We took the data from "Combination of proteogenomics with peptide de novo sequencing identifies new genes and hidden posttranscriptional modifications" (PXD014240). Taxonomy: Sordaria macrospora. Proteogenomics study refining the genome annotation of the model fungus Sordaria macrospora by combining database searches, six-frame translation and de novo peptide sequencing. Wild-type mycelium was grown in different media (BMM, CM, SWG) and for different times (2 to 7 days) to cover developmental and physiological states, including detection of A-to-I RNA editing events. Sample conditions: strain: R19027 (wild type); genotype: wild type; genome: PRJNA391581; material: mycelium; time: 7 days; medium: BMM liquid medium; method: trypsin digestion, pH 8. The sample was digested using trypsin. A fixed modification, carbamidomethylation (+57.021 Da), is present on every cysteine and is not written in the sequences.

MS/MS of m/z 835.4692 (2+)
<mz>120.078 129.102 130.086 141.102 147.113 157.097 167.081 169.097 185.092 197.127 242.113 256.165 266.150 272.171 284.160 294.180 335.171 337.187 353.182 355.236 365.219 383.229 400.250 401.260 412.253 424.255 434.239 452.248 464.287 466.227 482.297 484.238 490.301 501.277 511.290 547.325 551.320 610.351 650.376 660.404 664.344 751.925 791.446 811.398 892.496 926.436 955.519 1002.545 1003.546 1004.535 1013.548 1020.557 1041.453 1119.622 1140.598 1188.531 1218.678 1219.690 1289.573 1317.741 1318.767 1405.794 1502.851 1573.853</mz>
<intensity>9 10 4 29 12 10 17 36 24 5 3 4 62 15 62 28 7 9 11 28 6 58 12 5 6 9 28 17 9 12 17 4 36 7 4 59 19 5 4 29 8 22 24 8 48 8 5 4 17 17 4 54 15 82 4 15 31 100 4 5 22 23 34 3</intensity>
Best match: PAPSVVVQTMLGPVFK (0.99)
Mods: none | Formula: C78H128N18O20S | Calculated monoisotopic mass: 1668.9273 Da | Precursor mass error: -2.1 ppm | Share of listed intensity explained: 66% | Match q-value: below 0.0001 | Species: Sordaria macrospora | Neutral mass: 1668.924 Da | Cleavage: one end was not made by the enzyme
Marked peaks:
- 1119.622: y10
- 284.160: int PSV
- 266.150: b3
- 547.325: y5
- 383.229: int PSVV
- 1020.557: y9
- 892.496: y8
- 490.301: y4
- 169.097: b2
- 1218.678: y11
- 141.102: a2
- 660.404: y6
- 434.239: b5-18
- 294.180: y2
- 185.092: int PS
- 791.446: y7
- 551.320: b6
- 482.297: int PSVVV
- 452.248: b5
- 167.081: int PS-18
- 147.113: y1
- 353.182: b4
- 129.102: y1-18
- 157.097: int PS-28
- 424.255: a5
- 120.078: immonium F
- 335.171: b4-18
- 610.351: int PSVVVQ
- 197.127: int PV
- 130.086: y1-17
- 1002.545: y9-18